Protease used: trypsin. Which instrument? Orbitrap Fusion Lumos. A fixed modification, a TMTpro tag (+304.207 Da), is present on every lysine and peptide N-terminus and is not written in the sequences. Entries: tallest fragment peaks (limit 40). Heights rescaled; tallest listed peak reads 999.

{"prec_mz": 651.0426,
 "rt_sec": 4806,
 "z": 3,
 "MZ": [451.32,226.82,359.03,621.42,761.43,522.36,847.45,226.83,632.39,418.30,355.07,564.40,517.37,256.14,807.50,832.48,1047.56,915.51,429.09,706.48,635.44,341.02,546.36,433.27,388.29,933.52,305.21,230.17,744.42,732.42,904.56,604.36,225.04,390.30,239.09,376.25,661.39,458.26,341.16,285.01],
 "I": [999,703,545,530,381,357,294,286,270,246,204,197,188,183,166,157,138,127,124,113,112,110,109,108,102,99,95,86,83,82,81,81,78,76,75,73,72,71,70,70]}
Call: IVDEATNPWGIK
P(correct): 0.99
Close rivals: nothing close
Modified residues: only the fixed ones
Error: -0.6 ppm
Explained intensity: 48%
Bonds covered: 11 of 11
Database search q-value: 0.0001
Neutral mass: 1950.106 Da
Fragment ions:
  451.32 y1
  564.40 y2
  621.42 y3
  807.50 y4
  904.56 y5
  418.30 b1
  517.37 b2
  632.39 b3
  761.43 b4
  832.48 b5
  933.52 b6
  1047.56 b7
  915.51 b6-H2O
  390.30 a1
  341.16 PWG internal
  305.21 tag ion